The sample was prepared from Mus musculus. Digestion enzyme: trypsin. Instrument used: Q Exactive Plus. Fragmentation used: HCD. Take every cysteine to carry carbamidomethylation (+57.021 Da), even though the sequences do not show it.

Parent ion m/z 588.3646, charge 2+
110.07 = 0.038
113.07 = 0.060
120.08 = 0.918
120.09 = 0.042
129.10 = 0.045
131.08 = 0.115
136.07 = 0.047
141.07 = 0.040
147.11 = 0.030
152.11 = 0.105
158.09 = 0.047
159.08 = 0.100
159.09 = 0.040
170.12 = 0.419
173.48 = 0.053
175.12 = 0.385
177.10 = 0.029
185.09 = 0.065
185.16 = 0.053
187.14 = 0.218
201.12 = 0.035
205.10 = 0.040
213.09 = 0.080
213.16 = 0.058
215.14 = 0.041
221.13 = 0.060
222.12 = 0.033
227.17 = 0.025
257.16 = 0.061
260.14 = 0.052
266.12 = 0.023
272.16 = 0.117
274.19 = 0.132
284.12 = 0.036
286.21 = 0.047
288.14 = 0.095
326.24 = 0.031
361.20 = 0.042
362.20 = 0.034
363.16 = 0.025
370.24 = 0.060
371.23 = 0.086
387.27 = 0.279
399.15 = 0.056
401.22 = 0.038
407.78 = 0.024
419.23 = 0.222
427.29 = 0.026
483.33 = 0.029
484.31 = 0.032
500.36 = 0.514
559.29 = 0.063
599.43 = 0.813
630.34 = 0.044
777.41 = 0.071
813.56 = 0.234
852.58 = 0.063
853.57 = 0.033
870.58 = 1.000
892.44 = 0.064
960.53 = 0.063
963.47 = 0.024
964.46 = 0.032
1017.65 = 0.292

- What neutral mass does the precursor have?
  1174.715 Da. Working: subtract the proton mass 1.00728 from the m/z, then multiply by 2.

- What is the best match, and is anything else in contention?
  #1 GTFGK[+86.0368]VILVR - 0.90

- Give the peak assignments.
  870.58 y7, 120.08 imm F, 599.43 y5, 500.36 y4, 175.12 y1, 1017.65 y8, 387.27 y3, 813.56 y6, 419.23 internal FGK[+86.0368], 274.19 y2, 272.16 internal GK[+86.0368], 131.08 a2, 159.08 b2, 288.14 b3-H2O, 371.23 internal GK[+86.0368]V, 559.29 b5-H2O, 257.16 y2-NH3, 370.24 y3-NH3, 213.16 internal VI, 185.16 internal VI-CO, 158.09 y1-NH3, 141.07 b2-H2O, 205.10 internal FG, 484.31 internal GK[+86.0368]VI, 326.24 internal VIL, 177.10 internal FG-CO, 483.33 y4-NH3, 427.29 internal K[+86.0368]VI, 363.16 b4, 227.17 internal IL

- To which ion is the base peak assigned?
  The m/z 870.58 peak is y7, meaning the last 7 residues (GKVILVR), charge 1+.

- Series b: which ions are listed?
  b2 and b4.